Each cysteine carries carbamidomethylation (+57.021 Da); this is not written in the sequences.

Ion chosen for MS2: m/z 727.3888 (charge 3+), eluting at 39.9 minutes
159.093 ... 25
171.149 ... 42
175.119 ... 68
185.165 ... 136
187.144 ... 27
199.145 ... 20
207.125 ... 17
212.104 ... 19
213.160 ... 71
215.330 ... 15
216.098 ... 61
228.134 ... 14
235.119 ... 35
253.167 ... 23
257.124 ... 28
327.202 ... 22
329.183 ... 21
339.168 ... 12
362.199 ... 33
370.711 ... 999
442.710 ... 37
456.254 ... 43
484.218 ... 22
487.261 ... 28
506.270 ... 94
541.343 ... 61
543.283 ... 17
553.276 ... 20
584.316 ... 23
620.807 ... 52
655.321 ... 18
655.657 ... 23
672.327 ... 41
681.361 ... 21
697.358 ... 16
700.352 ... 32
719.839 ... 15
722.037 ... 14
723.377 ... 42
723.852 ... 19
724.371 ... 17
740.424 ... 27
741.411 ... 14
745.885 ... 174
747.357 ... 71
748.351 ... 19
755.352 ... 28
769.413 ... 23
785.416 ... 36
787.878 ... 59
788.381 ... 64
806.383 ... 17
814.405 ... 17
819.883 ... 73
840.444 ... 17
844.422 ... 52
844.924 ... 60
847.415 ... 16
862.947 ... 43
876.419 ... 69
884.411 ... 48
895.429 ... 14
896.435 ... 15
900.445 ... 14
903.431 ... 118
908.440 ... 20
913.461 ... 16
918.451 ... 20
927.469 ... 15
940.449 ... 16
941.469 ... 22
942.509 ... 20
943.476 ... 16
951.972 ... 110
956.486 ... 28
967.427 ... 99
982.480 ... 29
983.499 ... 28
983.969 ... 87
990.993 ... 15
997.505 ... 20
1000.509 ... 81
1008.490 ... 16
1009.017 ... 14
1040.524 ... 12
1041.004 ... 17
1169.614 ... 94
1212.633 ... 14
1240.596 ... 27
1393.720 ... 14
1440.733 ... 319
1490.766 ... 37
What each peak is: y1 = 175.119, y5 = 487.261, y7 = 740.424, y7²⁺ = 370.711, y10²⁺ = 506.270, y17²⁺ = 862.947, b4 = 456.254, b7 = 769.413, b11 = 1169.614, b14 = 1440.733, y7-NH3²⁺ = 362.199, y9-NH3 = 895.429, y14-H2O = 1393.720, y14-H2O²⁺ = 697.358, b2-NH3 = 253.167, internal GPG = 212.104, y9-NH3 M+1 = 896.435
Leading candidate: LRADLAEATLDVGDPRGPGTR
Confidence: 90%
Elemental formula: C91H154N30O32 | Error: +4.6 ppm | Order not fixed by the main ion series: L1-D4, L5-E7, A8-D11, V12-D14, P15-R16, G17-T20
Looks chimeric with: VVQQPHPPLWLHGNSAWGR [z=3] - b2 = 199.145, b3 = 327.202, y7 = 747.357, y8 = 884.411, y13 = 1490.766

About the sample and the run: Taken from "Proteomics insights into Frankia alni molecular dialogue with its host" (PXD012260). The biological material was derived from Frankia alni ACN14a. The sample: strain: ACN14a. Protease used: trypsin. Mass spectrometer: Q Exactive.